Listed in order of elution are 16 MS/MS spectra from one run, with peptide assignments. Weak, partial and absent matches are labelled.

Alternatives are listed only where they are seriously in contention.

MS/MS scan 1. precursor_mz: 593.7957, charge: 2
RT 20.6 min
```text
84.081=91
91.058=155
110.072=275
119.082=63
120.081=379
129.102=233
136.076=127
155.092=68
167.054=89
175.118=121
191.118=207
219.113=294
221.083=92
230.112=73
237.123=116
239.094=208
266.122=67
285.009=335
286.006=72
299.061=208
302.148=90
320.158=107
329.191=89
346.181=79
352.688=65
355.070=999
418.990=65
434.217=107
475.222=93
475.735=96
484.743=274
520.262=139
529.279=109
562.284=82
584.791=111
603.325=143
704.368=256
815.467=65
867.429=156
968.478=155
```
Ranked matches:
#1 FATYTKENGR, 0.99
Mods: none; Chemical formula: C52H79N15O17; Source protein: Lysine-specific demethylase 3B (KDM3B, Q7LBC6); Location: 356-365
Matched peaks: immonium F = 120.081, b2+ = 219.113, y8++ = 484.743, y6+ = 704.368, a2+ = 191.118, y7+ = 867.429, y8+ = 968.478, y5+ = 603.325, y9++ = 520.262, immonium Y = 136.076, y1+ = 175.118, prec-H2O++ = 584.791, b3+ = 320.158, y7++ = 434.217, y8-H2O++ = 475.735, y4+ = 475.222, immonium K-NH3 = 84.081, b3-H2O+ = 302.148, y3+ = 346.181, y6++ = 352.688

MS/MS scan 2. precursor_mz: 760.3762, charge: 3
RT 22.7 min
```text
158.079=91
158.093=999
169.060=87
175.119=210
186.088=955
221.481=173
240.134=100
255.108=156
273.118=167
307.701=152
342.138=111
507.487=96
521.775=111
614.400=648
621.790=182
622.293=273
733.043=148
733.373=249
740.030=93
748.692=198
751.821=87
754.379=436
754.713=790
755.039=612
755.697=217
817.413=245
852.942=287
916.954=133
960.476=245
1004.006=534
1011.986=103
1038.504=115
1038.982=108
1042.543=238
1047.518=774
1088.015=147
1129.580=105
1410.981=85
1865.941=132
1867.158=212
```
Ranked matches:
#1 NASSSQASTSTKSPSEDPLTRK, 0.90
Mods: none; Chemical formula: C91H155N29O39; Source protein: Melanoma-associated antigen B2 (MAGEB2, O15479); Location: 93-114
Matched peaks: a2+ = 158.093, b2+ = 186.088, prec-NH3+++ = 754.713, y20++ = 1047.518, y5+ = 614.400, y19++ = 1004.006, prec-H2O+++ = 754.379, y16++ = 852.942, y18++ = 960.476, y15++ = 817.413, y9+ = 1042.543, b3+ = 273.118, b3-H2O+ = 255.108, y5++ = 307.701, y17++ = 916.954, y20-H2O++ = 1038.504, y9++ = 521.775, b4-H2O+ = 342.138, y10+ = 1129.580, b2-NH3+ = 169.060

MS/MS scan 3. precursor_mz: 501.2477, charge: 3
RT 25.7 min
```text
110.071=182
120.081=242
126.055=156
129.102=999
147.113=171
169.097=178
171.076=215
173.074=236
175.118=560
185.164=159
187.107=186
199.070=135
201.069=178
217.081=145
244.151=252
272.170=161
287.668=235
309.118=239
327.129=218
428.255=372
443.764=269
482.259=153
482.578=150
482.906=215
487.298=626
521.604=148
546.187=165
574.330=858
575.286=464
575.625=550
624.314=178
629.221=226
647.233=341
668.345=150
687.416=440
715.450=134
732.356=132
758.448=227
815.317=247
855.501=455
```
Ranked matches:
#1 PCSEETPAISPSKR, 0.99
Mods: none; Chemical formula: C62H104N18O23S; Source protein: Isoform 2 of Deoxyuridine 5'-triphosphate nucleotidohydrolase, mitochondrial (DUT, P33316-2); Location: 2-15
Matched peaks: y5+ = 574.330, y4+ = 487.298, y1+ = 175.118, y8+ = 855.501, y6+ = 687.416, y8++ = 428.255, b6+ = 647.233, y4++ = 244.151, b8+ = 815.317, a2+ = 173.074, y5++ = 287.668, y7+ = 758.448, b6-H2O+ = 629.221, int(PA) = 169.097, b2+ = 201.069, b5+ = 546.187, int(SE) = 217.081, int(SE-H2O) = 199.070

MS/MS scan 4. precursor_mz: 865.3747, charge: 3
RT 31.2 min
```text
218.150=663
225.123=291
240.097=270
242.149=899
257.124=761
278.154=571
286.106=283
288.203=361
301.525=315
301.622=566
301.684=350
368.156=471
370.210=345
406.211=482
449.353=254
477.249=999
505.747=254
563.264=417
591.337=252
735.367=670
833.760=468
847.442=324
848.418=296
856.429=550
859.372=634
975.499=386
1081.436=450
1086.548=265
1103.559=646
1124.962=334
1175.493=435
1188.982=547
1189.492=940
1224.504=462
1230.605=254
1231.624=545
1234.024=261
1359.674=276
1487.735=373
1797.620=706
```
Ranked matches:
#1 [Acetyl]-SSSSSSPRETYEEDREYESQAK, 0.90
Mods: acetylation on the N-terminus; Chemical formula: C105H160N30O47; Source protein: Heterogeneous nuclear ribonucleoprotein L-like (HNRNPLL, Q8WVV9); Location: 2-23
Matched peaks: b20++ isotope = 1189.492, y2+ = 218.150, prec-H2O+++ = 859.372, b20++ = 1188.982, b21++ = 1224.504, b18++ = 1081.436, y9++ = 563.264, b19++ = 1124.962, b3-H2O+ = 286.106, y8++ = 505.747

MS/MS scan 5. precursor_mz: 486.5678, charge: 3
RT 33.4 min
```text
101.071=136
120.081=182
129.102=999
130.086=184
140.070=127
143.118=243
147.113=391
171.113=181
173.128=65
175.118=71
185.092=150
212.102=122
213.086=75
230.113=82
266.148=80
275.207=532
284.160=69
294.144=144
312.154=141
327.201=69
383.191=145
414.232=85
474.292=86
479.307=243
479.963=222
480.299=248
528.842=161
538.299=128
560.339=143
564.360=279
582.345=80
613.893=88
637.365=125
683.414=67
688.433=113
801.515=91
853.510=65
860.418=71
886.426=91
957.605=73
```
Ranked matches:
#1 QDSAAVGFDYKEK, 0.90
Mods: none; Chemical formula: C64H96N16O23; Source protein: Src substrate cortactin (CTTN, Q14247); Location: 280-292
Matched peaks: y1-H2O+ = 129.102, y1+ = 147.113, y1-NH3+ = 130.086, immonium F = 120.081, a1+ = 101.071, y7+ = 886.426, y4++ = 284.160

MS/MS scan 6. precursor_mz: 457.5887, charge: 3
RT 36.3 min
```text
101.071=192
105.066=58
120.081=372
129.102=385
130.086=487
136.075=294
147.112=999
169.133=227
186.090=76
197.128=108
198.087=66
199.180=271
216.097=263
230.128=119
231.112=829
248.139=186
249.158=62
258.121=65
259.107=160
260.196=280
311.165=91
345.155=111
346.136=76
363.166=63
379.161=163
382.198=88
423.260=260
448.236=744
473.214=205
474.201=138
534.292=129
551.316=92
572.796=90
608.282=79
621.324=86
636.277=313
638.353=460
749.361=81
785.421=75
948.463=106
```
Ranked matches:
#1 LIPVSDINDKEK, 0.90
Mods: none; Chemical formula: C60H103N15O21; Source protein: Amidophosphoribosyltransferase (PPAT, Q06203); Location: 211-222
Matched peaks: y1+ = 147.112, y1-NH3+ = 130.086, y1-H2O+ = 129.102, a2+ = 199.180, y8+ = 948.463, y10++ = 572.796, y10+++ = 382.198
Probably co-isolated: QFSQYIK (2+), giving y2+ = 260.196, b3+ = 363.166, y3+ = 423.260, y4+ = 551.316, y5+ = 638.353, y6+ = 785.421

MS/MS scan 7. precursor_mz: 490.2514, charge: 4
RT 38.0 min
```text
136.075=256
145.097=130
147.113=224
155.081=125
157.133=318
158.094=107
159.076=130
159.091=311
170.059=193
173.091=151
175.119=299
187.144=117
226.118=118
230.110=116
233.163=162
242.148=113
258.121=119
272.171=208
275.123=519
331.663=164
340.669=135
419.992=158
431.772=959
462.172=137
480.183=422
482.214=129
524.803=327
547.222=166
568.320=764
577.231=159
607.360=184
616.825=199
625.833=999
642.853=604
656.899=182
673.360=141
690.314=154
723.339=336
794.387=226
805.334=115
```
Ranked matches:
#1 EGSHSPLDSADVRVHVPR, 0.90
Mods: none; Chemical formula: C82H132N28O28; Source protein: G-protein-signaling modulator 1 (GPSM1, Q86YR5); Location: 467-484
Matched peaks: y11++ = 625.833, y7++ = 431.772, y10++ = 568.320, b5-H2O+ = 480.183, y9++ = 524.803, y1+ = 175.119, y2+ = 272.171, y11-H2O++ = 616.825, b6-H2O+ = 577.231, b7-H2O+ = 690.314, a2+ = 159.076, b10-H2O++ = 482.214, y1-NH3+ = 158.094

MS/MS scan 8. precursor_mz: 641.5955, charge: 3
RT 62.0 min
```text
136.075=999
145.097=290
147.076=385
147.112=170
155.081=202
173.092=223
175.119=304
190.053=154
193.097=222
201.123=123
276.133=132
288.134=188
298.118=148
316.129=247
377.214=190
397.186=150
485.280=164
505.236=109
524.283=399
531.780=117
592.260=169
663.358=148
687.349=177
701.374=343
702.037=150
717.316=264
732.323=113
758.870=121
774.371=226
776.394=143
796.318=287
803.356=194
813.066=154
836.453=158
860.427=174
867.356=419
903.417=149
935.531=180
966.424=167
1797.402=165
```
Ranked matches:
#1 GYNDDYYEESYFTTR, 0.90
Mods: none; Chemical formula: C86H111N19O32; Source protein: Emerin (EMD, P50402); Location: 89-103
Matched peaks: immonium Y = 136.075, y4+ = 524.283, y1+ = 175.119, y6+ = 774.371, a2+ = 193.097, y3+ = 377.214, y5+ = 687.349, y7+ = 903.417

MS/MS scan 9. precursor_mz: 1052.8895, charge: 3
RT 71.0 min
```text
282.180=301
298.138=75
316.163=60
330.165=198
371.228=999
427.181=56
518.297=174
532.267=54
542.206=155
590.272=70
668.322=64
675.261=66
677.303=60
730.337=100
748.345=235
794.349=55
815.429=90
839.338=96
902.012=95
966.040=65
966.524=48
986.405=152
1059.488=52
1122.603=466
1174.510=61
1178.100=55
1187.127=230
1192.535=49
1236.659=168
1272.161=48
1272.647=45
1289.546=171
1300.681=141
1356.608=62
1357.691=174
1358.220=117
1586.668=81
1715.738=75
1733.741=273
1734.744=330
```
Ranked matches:
#1 SLELNGAVEPSEGAPRAPPGPAGLSGGESLLVK, 0.90
Mods: none; Chemical formula: C137H226N38O47; Source protein: Striatin-4 (STRN4, Q9NRL3); Location: 206-238
Matched peaks: y24++ = 1122.603, y25++ = 1187.127, b3+ = 330.165, y26++ = 1236.659, y28++ = 1300.681, y19++ = 902.012, y21++ = 966.040, b7-NH3+ = 668.322, b25++ = 1178.100, y27++ = 1272.161
Probably co-isolated: TDKSSASAPDVDDPEAFPALA (2+), giving y4+ = 371.228, y5+ = 518.297, b8+ = 748.345, y8+ = 815.429, b11+ = 1059.488, b13+ = 1289.546, b17+ = 1733.741

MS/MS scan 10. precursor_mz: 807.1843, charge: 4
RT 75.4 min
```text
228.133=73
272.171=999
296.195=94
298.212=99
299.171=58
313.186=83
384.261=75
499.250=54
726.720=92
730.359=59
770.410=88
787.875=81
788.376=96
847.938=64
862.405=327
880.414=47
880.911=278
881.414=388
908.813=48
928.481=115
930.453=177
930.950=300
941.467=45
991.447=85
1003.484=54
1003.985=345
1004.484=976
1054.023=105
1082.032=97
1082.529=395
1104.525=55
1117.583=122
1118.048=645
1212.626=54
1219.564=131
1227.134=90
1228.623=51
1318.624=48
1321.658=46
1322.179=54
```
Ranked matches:
#1 VTLTSPWPRPLPWPGNTLGQVGTPGTKDPR, 0.60
Matched peaks: y2+ = 272.171, y9+ = 928.481, b3-H2O+ = 296.195, y7+ = 770.410, y17++ = 847.938, int(LGQ) = 299.171, y12+ = 1212.626, int(PGTKD) = 499.250, y25+++ = 908.813

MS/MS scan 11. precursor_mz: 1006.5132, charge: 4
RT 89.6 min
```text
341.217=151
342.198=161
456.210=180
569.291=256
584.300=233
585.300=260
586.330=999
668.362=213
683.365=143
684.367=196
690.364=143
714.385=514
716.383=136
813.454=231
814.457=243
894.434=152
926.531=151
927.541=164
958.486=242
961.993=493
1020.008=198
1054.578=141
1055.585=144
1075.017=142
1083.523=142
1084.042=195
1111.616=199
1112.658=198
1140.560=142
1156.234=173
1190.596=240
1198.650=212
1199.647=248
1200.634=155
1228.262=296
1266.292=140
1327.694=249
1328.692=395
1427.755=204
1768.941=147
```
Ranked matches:
#1 DLLTDEPFSRQDIITLQDPTNLDKFNVSNFYHVK, 0.60
Matched peaks: y16++ = 961.993, y20++ = 1190.596, b3+ = 342.198, y7+ = 894.434, y18++ = 1083.523, y18-NH3++ = 1075.017

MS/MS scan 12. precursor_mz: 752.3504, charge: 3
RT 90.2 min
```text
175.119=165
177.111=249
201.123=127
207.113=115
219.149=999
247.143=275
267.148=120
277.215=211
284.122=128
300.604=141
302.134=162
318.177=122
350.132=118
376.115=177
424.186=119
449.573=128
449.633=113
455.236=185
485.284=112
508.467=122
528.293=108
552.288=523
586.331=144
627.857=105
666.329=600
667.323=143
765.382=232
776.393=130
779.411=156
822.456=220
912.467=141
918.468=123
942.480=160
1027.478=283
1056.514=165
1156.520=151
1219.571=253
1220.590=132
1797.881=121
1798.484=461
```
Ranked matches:
#1 VFSDVMEDLYNYINPHNGK, 0.99
Mods: none; Chemical formula: C101H147N25O32S; Source protein: Ribonucleoside-diphosphate reductase large subunit (RRM1, P23921); Location: 93-111
Matched peaks: a2+ = 219.149, y6+ = 666.329, y5+ = 552.288, b2+ = 247.143, y10+ = 1219.571, y4+ = 455.236, int(MED) = 376.115, y9+ = 1056.514, int(SDV) = 302.134, y8+ = 942.480, y7+ = 779.411, int(SDV-H2O) = 284.122, y3+ = 318.177, int(FSD) = 350.132

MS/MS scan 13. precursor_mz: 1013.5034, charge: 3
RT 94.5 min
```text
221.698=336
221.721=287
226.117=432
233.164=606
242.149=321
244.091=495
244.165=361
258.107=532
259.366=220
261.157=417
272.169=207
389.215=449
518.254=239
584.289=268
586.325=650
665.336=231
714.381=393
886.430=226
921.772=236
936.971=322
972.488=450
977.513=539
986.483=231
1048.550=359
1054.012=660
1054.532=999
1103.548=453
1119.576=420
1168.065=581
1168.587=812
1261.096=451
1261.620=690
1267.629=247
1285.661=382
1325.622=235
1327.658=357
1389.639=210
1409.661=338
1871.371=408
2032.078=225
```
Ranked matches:
#1 FLQEWEVYATALLQQANENRQNSTGK, 0.90
Mods: none; Chemical formula: C133H204N38O44; Source protein: Succinate dehydrogenase assembly factor 3, mitochondrial (SDHAF3, Q9NRP4); Location: 53-78
Matched peaks: y19++ = 1054.012, a2+ = 233.164, y21++ = 1168.065, y20++ = 1103.548, y22++ = 1261.096, y18++ = 972.488, b3+ = 389.215, b2+ = 261.157, b24-NH3++ = 1409.661, y17++ = 936.971, b4+ = 518.254, y23++ = 1325.622, y16++ = 886.430, y24++ = 1389.639

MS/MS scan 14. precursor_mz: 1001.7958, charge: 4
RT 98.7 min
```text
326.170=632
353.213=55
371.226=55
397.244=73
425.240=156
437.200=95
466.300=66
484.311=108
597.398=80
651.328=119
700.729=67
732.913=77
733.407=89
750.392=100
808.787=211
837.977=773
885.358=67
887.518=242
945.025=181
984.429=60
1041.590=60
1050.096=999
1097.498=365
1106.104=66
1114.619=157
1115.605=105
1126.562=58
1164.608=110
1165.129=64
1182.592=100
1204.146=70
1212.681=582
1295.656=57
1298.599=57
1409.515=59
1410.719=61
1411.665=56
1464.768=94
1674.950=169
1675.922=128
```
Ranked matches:
#1 LASVLLYSDYGIGEVPVEPLDVPLPSTIRPASPVAGSPK, 0.90
Mods: none; Chemical formula: C184H295N43O56; Source protein: Bifunctional coenzyme A synthase (COASY, Q13057); Location: 147-185
Matched peaks: y21++ = 1050.096, y17++ = 837.977, int(EVP) = 326.170, y24++ = 1212.681, y18++ = 887.518, y24+++ = 808.787, y19++ = 945.025, y17+ = 1674.950, y22++ = 1114.619, int(EVPV) = 425.240, b11-H2O+ = 1164.608, b5+ = 484.311, b11+ = 1182.592, b6+ = 597.398, y15++ = 732.913, y24-NH3++ = 1204.146, y22-NH3++ = 1106.104, b5-H2O+ = 466.300, y21-NH3++ = 1041.590, b4+ = 371.226, b4-H2O+ = 353.213

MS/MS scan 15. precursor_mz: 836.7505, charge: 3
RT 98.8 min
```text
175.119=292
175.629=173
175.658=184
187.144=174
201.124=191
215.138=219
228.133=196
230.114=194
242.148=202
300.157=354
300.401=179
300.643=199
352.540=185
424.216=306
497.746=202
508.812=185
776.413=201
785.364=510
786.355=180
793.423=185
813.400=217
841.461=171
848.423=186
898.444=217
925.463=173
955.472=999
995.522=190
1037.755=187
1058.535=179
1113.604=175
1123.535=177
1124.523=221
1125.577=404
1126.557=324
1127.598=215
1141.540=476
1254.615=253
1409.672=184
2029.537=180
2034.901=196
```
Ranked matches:
#1 M[Oxidation]PIPELDLSELEGLGLSDTATYK, 0.90
Mods: oxidation on M1; Chemical formula: C110H178N24O40S; Source protein: Protein AF1q (MLLT11, Q13015); Location: 17-39
Matched peaks: y9+ = 955.472, y7+ = 785.364, b10+ = 1141.540, y11+ = 1125.577, b11+ = 1254.615, y8+ = 898.444, int(GLG) = 228.133, b10-H2O+ = 1123.535, b8+ = 925.463

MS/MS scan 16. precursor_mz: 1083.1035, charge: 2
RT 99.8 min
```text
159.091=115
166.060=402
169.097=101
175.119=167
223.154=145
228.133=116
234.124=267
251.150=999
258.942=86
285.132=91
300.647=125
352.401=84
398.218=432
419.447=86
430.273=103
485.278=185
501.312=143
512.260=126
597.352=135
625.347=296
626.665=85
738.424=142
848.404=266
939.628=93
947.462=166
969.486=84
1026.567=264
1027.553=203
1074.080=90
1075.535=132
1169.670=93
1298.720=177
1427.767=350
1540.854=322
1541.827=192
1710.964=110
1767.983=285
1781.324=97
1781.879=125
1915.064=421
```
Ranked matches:
#1 IHFGGLIEEDDVILLAAALR, 0.99
Mods: none; Chemical formula: C99H161N25O29; Source protein: Monofunctional C1-tetrahydrofolate synthase, mitochondrial (MTHFD1L, Q6UB35); Location: 307-326
Matched peaks: b2+ = 251.150, b3+ = 398.218, y18+ = 1915.064, y13+ = 1427.767, y14+ = 1540.854, b6+ = 625.347, y17+ = 1767.983, y19++ = 1026.567, y12+ = 1298.720, y1+ = 175.119, a2+ = 223.154, y5+ = 501.312, b7+ = 738.424, a6+ = 597.352, b5+ = 512.260, int(GGL) = 228.133, y16+ = 1710.964, y4+ = 430.273, y9+ = 939.628, y11+ = 1169.670, int(HF) = 285.132, prec-H2O++ = 1074.080

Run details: Species sampled: Homo sapiens. Sample conditions: strain: HEK293; material: cell lysate; extract: GFP-Trap affinity pull-down. Digested with trypsin. Acquisition details: instrument Q Exactive HF-X, fragmentation HCD.